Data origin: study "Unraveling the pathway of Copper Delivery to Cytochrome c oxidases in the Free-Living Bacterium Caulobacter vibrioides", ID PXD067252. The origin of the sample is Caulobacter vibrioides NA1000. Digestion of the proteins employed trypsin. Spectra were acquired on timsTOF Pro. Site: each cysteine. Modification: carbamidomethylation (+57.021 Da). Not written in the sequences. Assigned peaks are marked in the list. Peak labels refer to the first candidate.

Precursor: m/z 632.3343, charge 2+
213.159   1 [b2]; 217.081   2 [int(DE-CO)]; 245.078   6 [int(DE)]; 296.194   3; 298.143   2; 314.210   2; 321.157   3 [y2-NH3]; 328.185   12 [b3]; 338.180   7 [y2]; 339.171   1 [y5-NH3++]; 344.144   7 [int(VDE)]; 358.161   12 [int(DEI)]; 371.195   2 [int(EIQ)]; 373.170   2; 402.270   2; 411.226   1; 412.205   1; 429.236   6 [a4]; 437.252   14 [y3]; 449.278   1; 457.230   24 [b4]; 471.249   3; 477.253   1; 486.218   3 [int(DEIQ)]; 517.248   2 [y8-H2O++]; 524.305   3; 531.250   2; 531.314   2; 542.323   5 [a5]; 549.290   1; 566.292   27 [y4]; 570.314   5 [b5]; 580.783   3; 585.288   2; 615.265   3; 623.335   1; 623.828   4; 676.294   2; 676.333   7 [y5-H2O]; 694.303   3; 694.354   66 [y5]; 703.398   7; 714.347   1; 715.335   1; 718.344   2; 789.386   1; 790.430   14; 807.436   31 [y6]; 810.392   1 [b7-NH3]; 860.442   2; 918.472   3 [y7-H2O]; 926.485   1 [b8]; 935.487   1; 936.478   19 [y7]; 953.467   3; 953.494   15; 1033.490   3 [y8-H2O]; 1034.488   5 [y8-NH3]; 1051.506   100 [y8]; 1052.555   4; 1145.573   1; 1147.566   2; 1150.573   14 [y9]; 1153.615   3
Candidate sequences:
* LVDEIQEVYR (prob. 99%)
Molecular formula: C56H90N14O19; Explained intensity: 79%; Backbone bonds with an ion: 8 of 9; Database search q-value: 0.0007; From protein: DNA-directed RNA polymerase subunit beta' (rpoC, Q9AAU1); Protein's organism: Caulobacter vibrioides; Peptide ends: one end was not made by the enzyme; Order not shown by the fragments: Y9-R10